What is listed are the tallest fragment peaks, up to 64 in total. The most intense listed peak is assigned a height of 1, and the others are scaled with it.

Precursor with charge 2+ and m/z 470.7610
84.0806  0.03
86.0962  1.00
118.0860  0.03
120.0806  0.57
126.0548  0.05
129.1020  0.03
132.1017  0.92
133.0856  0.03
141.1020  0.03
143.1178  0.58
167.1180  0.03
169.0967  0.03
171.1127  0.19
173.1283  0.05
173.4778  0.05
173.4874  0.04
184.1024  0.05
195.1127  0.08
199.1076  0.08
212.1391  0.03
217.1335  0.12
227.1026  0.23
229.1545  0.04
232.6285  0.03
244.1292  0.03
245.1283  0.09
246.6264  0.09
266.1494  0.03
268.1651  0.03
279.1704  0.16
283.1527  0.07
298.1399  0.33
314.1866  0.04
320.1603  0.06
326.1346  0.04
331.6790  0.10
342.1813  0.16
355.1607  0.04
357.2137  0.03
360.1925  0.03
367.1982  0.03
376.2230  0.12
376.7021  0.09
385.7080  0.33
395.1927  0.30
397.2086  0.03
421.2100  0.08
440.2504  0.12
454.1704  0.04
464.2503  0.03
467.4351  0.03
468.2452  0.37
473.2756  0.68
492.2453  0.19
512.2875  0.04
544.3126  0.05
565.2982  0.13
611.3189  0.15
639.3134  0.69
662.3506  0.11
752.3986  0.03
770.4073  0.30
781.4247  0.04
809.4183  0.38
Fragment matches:
immonium L/I: 86.0962
immonium F: 120.0806
y1: 132.1017
AP-CO internal: 141.1020
a2: 143.1178
PP-CO internal: 167.1180
AP internal: 169.0967
b2: 171.1127
PP internal: 195.1127
PE-CO internal: 199.1076
PF-CO internal: 217.1335
PE internal: 227.1026
PF internal: 245.1283
APP internal: 266.1494
b3: 268.1651
y2: 279.1704
PEA internal: 298.1399
PPF internal: 342.1813
y3: 376.2230
PEAP internal: 395.1927
b4: 397.2086
a5: 440.2504
b5: 468.2452
y4: 473.2756
PEAPP internal: 492.2453
y5: 544.3126
b6: 565.2982
PEAPPF internal: 639.3134
b7: 662.3506
y7-H2O: 752.3986
y7: 770.4073
a8: 781.4247
b8: 809.4183
Peptide: GLPEAPPFL (secure)
Chemical formula: C46H69N9O12 | Error: +0.9 ppm | Intensity explained: 82% | Backbone bonds with an ion: 7 of 8 | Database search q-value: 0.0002 | From protein: snRNA-activating protein complex subunit 4 (SNAPC4, Q5SXM2) | Observed mass: 939.507 Da | Order not shown by the fragments: G1-L2

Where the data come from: Source organism: Homo sapiens. HLA-I complexes from SK-N-MC/HLA-A*02:01 cells were immunoprecipitated (bb7.2 then w6/32) and acid-eluted. Peptides were fractionated on monolithic C18 RP-HPLC into pools, then analysed label-free on an Orbitrap Fusion. Peptides analyzed as is, no protease digest. How were the spectra acquired? On Orbitrap Fusion, using HCD.